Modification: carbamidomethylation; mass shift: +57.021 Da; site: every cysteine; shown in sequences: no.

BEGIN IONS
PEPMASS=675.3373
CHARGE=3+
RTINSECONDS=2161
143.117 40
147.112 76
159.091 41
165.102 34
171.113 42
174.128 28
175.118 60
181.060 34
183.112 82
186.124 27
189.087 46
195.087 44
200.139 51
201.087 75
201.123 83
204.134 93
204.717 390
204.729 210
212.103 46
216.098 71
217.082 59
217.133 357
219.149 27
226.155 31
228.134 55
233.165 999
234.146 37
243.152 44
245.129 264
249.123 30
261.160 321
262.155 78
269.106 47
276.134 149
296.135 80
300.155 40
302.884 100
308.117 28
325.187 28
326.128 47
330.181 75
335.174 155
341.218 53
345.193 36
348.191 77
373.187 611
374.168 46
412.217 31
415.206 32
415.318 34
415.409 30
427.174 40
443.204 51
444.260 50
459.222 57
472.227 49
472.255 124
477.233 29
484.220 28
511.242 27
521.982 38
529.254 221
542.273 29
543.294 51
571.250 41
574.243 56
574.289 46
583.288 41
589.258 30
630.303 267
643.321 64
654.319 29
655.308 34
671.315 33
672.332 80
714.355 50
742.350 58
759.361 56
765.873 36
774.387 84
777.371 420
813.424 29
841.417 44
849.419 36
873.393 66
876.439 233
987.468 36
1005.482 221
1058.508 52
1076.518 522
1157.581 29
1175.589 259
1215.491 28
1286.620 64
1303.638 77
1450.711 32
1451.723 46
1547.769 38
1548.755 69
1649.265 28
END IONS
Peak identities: 147.112 y1; 204.134 y2; 335.174 y3; 529.254 y5; 630.303 y6; 777.371 y7; 876.439 y8; 1005.482 y9; 1076.518 y10; 1175.589 y11; 1303.638 y12; 1450.711 y13; 1547.769 y14; 774.387 y14 2+; 261.160 b2; 348.191 b3; 477.233 b4; 574.289 b5; 849.419 b7; 186.124 y2-H2O; 759.361 y7-H2O; 987.468 y9-H2O; 1058.508 y10-H2O; 1157.581 y11-H2O; 1286.620 y12-NH3; 643.321 y12-H2O 2+; 765.873 y14-NH3 2+; 243.152 b2-H2O; 330.181 b3-H2O; 459.222 b4-H2O; 233.165 a2; 143.117 VA-CO internal; 171.113 VA internal; 183.112 LS-H2O internal; 189.087 SQ[Deamidated]-CO internal; 195.087 GH internal; 200.139 QV-CO internal; 201.087 AE internal; 201.123 LS internal; 217.082 SQ[Deamidated] internal; 217.133 PF-CO internal; 228.134 QV internal; 245.129 PF internal; 249.123 FT internal; 269.106 HM internal; 276.134 FQ internal; 296.135 TGH internal; 300.155 VAE internal; 326.128 GHM internal; 373.187 PFQ internal; 374.168 Q[Deamidated]PF internal; 427.174 TGHM internal; 443.204 FTGH internal; 472.255 PFQV internal; 543.294 PFQVA internal; 672.332 PFQVAE internal; 1451.723 y13 isotope
Best candidate: FLSQ[Deamidated]PFQVAEVFTGHMGK
Estimated confidence: 0.99
Modified residues: deamidation on Q4; Molecular formula: C94H138N22O26S; Theoretical neutral mass: 2022.9873 Da; Error: +1.4 ppm; Share of listed intensity explained: 76%; Backbone bonds with an ion: 15 of 17; Protein: ATP synthase F(1) complex catalytic subunit beta, mitochondrial (Atp5f1b, P56480); Taxon: Mus musculus; Measured neutral mass: 2022.990 Da

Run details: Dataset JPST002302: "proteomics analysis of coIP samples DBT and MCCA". The specimen is from Mus musculus. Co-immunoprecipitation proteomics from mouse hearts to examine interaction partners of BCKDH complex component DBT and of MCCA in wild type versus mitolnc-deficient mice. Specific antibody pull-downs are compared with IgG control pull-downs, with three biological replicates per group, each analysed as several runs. Conditions of this sample: genotype: wild type; treatment: IgG control pull-down. The proteins underwent trypsin digestion. Measured on Q Exactive (HCD).